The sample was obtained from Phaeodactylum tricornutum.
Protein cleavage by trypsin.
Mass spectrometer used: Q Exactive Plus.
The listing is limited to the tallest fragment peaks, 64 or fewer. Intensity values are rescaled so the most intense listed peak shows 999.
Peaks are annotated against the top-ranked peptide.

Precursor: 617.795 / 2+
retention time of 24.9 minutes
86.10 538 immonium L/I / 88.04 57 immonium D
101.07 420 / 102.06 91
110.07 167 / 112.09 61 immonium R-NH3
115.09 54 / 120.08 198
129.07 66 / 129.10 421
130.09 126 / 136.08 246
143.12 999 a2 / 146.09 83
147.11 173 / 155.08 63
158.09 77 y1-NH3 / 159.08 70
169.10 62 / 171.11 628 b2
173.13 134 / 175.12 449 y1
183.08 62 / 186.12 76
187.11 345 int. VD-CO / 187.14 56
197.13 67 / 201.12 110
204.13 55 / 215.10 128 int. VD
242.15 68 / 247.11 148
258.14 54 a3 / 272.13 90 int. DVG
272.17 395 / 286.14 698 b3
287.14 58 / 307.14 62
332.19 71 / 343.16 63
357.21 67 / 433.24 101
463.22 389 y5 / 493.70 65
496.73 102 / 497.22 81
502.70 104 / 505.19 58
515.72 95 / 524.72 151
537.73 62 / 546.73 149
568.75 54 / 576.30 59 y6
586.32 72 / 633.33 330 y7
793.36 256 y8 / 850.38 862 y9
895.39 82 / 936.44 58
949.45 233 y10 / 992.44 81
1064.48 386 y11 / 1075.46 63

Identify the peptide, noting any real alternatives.
AVDVGC[Carbamidomethyl]GIGGSSR (secure, 99%)

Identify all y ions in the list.
y1, y5, y6, y7, y8, y9, y10 and y11.

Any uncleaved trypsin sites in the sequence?
No.